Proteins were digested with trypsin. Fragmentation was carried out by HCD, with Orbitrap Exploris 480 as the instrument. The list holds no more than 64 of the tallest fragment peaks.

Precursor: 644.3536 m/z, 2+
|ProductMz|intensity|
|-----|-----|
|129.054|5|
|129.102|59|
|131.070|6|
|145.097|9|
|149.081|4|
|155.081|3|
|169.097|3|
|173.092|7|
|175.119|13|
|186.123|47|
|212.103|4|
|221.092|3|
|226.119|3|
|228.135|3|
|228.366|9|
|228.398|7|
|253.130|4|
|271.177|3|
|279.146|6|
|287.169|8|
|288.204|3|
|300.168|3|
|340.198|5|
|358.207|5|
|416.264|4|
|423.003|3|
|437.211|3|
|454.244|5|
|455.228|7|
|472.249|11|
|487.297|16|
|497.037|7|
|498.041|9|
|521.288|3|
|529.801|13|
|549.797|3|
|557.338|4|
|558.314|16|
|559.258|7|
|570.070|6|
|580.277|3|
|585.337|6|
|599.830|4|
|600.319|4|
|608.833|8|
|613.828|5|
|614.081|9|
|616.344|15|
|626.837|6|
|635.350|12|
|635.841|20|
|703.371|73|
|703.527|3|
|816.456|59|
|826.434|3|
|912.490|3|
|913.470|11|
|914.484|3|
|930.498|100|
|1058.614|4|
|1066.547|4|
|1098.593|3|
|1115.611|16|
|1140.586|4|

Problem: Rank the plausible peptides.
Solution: ATGKNLSEAQLR
Confidence in the match: 0.99

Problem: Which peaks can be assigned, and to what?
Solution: 175.119 y1 +R, 288.204 y2 +L, 416.264 y3 +Q, 487.297 y4 +A, 616.344 y5 +E, 703.371 y6 +S, 816.456 y7 +L, 930.498 y8 +N, 1058.614 y9 +K, 529.801 y9(2+), 1115.611 y10 +G, 558.314 y10(2+), 608.833 y11(2+) +T, 173.092 b2 +AT, 358.207 b4 +GK, 472.249 b5 +N, 585.337 b6 +L, 271.177 y2-NH3, 912.490 y8-H2O, 913.470 y8-NH3, 521.288 y9-NH3(2+), 1098.593 y10-NH3, 549.797 y10-NH3(2+), 599.830 y11-H2O(2+), 600.319 y11-NH3(2+), 155.081 b2-H2O, 212.103 b3-H2O, 340.198 b4-H2O, 454.244 b5-H2O, 455.228 b5-NH3, 145.097 a2, 557.338 a6, 635.350 precursor-H2O(2+), 635.841 precursor-NH3(2+), 186.123 internal GK, 228.135 internal NL, 287.169 internal TGK, 300.168 internal GKN

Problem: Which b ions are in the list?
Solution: b2, b4, b5 and b6.

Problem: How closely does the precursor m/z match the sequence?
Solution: With a calculated m/z of 644.3544, the error comes to -1.3 ppm.